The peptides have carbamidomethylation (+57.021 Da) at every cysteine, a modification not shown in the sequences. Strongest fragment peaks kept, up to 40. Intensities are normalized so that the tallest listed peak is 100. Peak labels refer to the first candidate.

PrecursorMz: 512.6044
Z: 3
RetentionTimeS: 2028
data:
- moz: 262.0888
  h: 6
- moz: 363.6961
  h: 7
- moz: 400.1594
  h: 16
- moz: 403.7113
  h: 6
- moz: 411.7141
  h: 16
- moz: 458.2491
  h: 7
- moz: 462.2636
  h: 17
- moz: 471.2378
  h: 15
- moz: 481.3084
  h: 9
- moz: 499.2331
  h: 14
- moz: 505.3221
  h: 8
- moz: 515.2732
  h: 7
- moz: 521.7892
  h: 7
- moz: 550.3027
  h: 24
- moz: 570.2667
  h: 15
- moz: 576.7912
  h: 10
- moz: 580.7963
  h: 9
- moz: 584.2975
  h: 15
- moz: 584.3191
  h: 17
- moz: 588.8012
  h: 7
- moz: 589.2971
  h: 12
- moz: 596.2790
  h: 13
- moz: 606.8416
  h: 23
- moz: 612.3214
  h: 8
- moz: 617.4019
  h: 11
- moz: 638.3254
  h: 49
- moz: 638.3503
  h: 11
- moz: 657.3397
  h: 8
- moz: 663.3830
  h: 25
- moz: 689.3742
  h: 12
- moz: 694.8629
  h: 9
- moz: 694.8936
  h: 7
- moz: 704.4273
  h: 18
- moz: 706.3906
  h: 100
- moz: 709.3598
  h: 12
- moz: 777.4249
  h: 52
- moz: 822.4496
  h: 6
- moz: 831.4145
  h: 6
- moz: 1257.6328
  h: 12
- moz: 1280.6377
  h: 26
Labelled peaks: 462.2636 y4, 706.3906 y6 +PF, 777.4249 y7 +A, 588.8012 y10++ +FDH, 638.3254 y11++ +V, 694.8629 y12++ +L, 689.3742 y6-NH3, 1257.6328 y11-H2O, 400.1594 int. FDH
Call: FLVFDHAPFSSIR [high]
Modifications: none; Mass error: -1.2 ppm; Bond coverage: 6 of 12; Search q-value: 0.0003; Protein: Rho guanine nucleotide exchange factor 5 (Arhgef5, E9Q7D5); Species: Mus musculus; Neutral mass: 1534.791 Da; Residues whose order the peaks leave open: F4-H6, P8-F9, S10-R13

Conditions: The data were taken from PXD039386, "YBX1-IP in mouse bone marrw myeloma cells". The sample is from Mus musculus. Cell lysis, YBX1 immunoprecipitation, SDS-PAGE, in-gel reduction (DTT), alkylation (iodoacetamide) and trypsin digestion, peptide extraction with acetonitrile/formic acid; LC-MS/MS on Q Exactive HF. Recorded for this sample: material: bone marrow myeloma cells; treatment: immunoprecipitation with anti-YBX1 antibody; extract: YBX1 immunoprecipitate, in-gel trypsin digest. enzyme=trypsin. Fragment spectra were generated by CID and measured on Q Exactive HF.